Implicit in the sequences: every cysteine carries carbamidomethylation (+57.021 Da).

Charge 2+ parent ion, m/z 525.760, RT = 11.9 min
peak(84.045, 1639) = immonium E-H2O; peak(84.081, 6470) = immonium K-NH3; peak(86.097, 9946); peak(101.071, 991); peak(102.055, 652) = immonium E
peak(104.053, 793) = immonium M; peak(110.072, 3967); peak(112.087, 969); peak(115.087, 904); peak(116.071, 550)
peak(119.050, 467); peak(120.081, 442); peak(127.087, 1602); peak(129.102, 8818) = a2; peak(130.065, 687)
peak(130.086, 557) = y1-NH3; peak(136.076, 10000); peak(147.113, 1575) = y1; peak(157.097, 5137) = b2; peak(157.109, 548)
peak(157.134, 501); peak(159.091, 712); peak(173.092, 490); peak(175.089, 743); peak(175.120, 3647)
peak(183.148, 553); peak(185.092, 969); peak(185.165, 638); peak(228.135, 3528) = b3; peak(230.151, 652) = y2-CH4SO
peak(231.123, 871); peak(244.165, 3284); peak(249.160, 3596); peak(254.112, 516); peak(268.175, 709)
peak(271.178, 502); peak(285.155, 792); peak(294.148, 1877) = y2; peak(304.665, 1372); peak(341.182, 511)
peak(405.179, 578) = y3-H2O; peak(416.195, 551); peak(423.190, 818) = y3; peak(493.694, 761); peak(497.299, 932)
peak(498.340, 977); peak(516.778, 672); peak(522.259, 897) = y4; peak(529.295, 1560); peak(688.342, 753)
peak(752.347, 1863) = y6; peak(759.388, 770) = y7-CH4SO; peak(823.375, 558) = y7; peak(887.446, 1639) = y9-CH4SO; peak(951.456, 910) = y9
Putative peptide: VGAATEVEM(ox)K (0.99)
Chemical formula: C43H75N11O17S | Calculated monoisotopic mass: 1049.5063 Da | Explained intensity: 41% | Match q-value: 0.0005 | Residues the ladder does not order: T5-E6

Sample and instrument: Cleaved with trypsin. Mass spectrometer Q Exactive, fragmentation HCD.